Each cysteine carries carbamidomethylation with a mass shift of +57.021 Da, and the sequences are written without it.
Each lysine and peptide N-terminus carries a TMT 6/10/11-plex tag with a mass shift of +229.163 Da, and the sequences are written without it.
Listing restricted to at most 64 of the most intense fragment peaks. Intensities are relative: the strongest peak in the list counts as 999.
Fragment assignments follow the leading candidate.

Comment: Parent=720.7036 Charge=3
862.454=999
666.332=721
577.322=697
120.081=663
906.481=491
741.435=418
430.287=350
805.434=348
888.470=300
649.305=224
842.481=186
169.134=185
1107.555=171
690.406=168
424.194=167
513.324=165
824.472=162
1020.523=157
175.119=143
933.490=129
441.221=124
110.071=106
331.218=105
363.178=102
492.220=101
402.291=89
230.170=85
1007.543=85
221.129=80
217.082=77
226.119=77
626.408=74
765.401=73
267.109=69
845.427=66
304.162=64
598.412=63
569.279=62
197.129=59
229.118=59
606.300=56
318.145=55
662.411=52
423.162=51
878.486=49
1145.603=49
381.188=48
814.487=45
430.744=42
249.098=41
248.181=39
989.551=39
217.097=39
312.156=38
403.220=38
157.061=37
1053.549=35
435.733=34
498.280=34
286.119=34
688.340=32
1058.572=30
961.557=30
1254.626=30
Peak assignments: 110.071 [imm. H], 120.081 [imm. F], 169.134 [int. PV-CO], 175.119 [y(1)], 197.129 [int. PV], 217.082 [int. DT], 226.119 [int. PQ], 229.118 [int. LD], 230.170 [cleaved tag], 249.098 [int. HE-H2O], 267.109 [int. HE], 304.162 [y(2)], 331.218 [b(1)], 363.178 [int. PQH], 402.291 [a(2)], 424.194 [y(3)-NH3], 430.287 [b(2)], 441.221 [y(3)], 492.220 [int. PQHE], 513.324 [b(3)-CH4SO], 569.279 [y(4)], 577.322 [b(3)], 626.408 [b(4)-CH4SO], 649.305 [y(5)-NH3], 662.411 [a(4)], 666.332 [y(5)], 688.340 [int. PVPQHE], 690.406 [b(4)], 741.435 [b(5)-CH4SO], 765.401 [y(6)], 805.434 [b(5)], 842.481 [b(6)-CH4SO], 845.427 [y(7)-NH3], 862.454 [y(7)], 878.486 [a(6)], 888.470 [b(6)-H2O], 906.481 [b(6)], 933.490 [y(8)], 989.551 [b(7)-CH4SO], 1020.523 [y(9)], 1053.549 [b(7)], 1107.555 [y(10)], 1254.626 [y(11)]
Candidate: TVM(ox)LDTFSSAPVPQHER
Confidence in the match: 0.99
Other contenders: none
Chemical formula: C91[13C]4H151N24[15N]O30S | Theoretical neutral mass: 2159.0884 Da | Precursor mass error: +0.3 ppm | Cleavages seen: 16 of 16 | Organism: Homo sapiens | Observed mass: 2159.089 Da

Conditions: The biological source of the sample is Homo sapiens. Recorded for this sample: material: secretome (cell culture supernatant). Digestion of the proteins employed trypsin. Acquired on Q Exactive.